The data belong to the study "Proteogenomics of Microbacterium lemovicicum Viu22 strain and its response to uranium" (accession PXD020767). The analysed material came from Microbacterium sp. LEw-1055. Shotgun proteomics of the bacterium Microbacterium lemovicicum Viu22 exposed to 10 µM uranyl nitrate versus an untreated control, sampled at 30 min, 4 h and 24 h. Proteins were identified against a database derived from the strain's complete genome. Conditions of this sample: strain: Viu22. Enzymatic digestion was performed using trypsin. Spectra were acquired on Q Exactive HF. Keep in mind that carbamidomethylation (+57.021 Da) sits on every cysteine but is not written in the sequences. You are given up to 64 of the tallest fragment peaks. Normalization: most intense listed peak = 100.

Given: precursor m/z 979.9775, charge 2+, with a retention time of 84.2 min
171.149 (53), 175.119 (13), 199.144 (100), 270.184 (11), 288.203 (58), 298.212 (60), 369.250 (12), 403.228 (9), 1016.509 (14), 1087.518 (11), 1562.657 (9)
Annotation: 171.149 a2; 175.119 y1; 199.144 b2; 288.203 y2; 298.212 b3; 369.250 internal-VVVA; 403.228 y3; 1016.509 y9; 1562.657 y14
Sequence: VVVVACDEAGNVDLDDLR
Assignment confidence: good, 90%
Elemental formula: C81H135N23O31S | Calculated monoisotopic mass: 1957.9415 Da | Backbone bonds with an ion: 7 of 17 | Measured neutral mass: 1957.940 Da